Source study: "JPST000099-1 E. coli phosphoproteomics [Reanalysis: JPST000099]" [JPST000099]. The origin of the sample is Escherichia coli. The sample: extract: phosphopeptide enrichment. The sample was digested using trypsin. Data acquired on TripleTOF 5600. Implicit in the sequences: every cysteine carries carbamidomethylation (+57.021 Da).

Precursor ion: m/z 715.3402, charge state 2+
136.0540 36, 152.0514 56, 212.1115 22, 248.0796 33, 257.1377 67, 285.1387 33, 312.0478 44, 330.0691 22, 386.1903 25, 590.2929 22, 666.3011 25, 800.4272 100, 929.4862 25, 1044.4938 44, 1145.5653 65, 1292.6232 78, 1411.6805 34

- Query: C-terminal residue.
  Arginine [R].

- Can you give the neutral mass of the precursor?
  Computed: 1428.666 Da. Method: (m/z − 1.00728) × 2.

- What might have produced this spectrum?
  HFTDEPISEAQR (99%)

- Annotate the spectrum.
  257.1377 a2, 285.1387 b2, 386.1903 b3, 590.2929 y5, 800.4272 y7, 929.4862 y8, 1044.4938 y9, 1145.5653 y10, 1292.6232 y11

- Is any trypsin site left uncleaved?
  No missed cleavages.

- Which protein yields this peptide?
  Oxygen-insensitive NADPH nitroreductase (nfsA, P17117), residues 16 to 27.